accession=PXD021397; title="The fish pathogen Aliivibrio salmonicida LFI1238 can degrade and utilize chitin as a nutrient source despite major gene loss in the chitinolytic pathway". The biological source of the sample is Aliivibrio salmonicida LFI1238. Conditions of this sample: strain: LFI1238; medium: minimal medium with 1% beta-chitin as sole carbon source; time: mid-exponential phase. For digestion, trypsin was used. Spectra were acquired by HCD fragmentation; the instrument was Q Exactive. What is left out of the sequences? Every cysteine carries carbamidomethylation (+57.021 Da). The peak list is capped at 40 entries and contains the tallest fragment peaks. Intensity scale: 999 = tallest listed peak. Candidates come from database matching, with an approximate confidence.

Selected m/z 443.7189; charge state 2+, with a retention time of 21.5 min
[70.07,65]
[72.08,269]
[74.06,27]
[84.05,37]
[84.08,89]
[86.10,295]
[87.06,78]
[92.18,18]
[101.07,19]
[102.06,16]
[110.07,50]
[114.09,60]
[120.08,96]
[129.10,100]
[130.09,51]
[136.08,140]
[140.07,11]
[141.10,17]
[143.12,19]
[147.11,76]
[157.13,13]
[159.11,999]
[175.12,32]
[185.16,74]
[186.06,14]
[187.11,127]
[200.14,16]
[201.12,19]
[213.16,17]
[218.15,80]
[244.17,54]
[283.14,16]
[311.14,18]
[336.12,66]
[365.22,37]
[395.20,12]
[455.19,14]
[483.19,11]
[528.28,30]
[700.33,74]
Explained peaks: 147.11 y1, 218.15 y2, 365.22 y3, 528.28 y4, 700.33 y6, 187.11 b2, 129.10 y1-18, 130.09 y1-17, 200.14 y2-18, 201.12 y2-17, 159.11 a2, 283.14 YF-28 internal, 311.14 YF internal, 336.12 GDY internal, 483.19 GDYF internal, 72.08 Imm-V, 84.08 Imm-K-17, 120.08 Imm-F, 136.08 Imm-Y
Best match: SVGDYFAK [99%]
Elemental formula: C41H59N9O13
Intensity explained: 71%
Protein match: Chaperone protein HscA homolog (hscA, B6EGX9)
Species: Aliivibrio salmonicida
Precursor neutral mass: 885.423 Da
Order not fixed by the main ion series: S1-V2, G3-D4